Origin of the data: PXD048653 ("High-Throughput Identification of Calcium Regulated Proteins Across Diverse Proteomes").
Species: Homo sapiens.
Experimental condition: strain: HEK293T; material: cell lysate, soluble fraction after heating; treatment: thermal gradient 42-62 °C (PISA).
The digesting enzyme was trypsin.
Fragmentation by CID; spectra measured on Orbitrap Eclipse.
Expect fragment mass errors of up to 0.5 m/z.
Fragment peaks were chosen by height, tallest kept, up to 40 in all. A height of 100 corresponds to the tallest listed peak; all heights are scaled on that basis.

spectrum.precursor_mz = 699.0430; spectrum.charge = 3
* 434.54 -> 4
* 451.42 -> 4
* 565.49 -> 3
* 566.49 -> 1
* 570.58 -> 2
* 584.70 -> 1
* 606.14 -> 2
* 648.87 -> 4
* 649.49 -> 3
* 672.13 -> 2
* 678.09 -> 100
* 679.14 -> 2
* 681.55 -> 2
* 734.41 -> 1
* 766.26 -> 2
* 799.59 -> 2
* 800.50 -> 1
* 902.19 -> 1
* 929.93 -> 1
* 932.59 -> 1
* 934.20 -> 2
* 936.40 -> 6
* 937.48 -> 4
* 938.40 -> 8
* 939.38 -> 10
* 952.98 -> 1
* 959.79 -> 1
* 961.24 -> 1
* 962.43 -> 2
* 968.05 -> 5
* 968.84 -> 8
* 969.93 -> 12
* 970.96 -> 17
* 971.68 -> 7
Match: (+304.21)-FLREW(+31.99)VESM(+15.99)GGK(+304.21)
Certainty: 35%
Peak identities:
434.54	y1-17
451.42	y1
648.87	b7^2+